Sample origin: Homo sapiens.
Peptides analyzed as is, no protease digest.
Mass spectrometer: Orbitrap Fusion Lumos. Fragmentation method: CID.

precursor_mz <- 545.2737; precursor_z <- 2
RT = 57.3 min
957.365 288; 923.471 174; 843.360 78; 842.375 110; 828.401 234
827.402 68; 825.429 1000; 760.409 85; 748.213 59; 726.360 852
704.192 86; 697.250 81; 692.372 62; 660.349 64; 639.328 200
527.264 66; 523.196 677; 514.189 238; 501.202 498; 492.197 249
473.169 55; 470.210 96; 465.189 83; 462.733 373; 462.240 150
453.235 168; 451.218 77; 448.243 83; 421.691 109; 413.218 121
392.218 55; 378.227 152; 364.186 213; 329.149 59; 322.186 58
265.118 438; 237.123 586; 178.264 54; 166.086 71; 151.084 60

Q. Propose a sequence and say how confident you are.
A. TYVSGM[+15.9949]LRF
How sure: 99%

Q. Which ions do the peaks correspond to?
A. y7 825.429 | y6 726.360 | a2 237.123 | b2 265.118 | b8^2 462.733 | b3 364.186 | y5 639.328 | y7^2 413.218 | b4 451.218 | y1 166.086 | y2 322.186

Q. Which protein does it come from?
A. Cholinephosphotransferase 1 (CHPT1, Q8WUD6), residues 178 to 186.